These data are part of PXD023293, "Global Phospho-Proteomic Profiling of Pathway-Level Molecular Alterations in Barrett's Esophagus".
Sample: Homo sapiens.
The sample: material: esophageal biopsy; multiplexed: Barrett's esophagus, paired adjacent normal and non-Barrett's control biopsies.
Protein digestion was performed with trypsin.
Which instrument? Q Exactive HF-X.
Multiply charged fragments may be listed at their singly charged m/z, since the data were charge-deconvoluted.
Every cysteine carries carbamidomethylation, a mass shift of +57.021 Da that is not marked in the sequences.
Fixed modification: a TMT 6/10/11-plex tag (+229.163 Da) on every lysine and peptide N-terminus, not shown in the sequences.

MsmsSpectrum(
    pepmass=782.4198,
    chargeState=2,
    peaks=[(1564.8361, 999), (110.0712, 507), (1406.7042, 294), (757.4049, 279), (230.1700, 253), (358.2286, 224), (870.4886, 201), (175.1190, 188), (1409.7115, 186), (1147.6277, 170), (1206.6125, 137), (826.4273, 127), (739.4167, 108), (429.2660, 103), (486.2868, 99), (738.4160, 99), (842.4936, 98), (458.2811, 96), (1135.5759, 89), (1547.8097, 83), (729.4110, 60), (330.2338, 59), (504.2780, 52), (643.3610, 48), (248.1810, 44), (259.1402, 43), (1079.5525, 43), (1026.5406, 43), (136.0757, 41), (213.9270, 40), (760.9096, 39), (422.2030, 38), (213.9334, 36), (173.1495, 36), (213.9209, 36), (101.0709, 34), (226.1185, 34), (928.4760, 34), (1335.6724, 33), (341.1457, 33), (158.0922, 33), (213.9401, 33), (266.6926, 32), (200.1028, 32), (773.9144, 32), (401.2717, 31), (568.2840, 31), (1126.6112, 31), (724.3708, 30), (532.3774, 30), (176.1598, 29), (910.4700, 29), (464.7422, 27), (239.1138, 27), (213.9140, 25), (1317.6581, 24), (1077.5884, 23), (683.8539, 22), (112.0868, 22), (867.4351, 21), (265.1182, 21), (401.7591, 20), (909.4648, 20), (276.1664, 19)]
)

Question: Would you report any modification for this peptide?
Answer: No, none.

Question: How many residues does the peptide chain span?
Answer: 12 residues.

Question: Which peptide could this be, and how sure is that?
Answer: QAGPQDTVVYTR
Conf.: 99%

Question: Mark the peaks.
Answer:
* 230.1700 = tag ion
* 358.2286 = b1+
* 175.1190 = y1+
* 1206.6125 = y11+
* 826.4273 = b6+
* 429.2660 = b2+
* 486.2868 = b3+
* 738.4160 = y6+
* 1135.5759 = y10+
* 330.2338 = a1+
* 259.1402 = y2-NH3+
* 1026.5406 = b8+
* 136.0757 = immonium Y
* 422.2030 = y3-NH3+
* 101.0709 = immonium Q
* 226.1185 = internal-AGP
* 341.1457 = internal-PQD
* 158.0922 = y1-NH3+
* 773.9144 = prec-NH3++
* 401.2717 = a2+
* 112.0868 = immonium R-NH3
* 909.4648 = b7-H2O+
* 276.1664 = y2+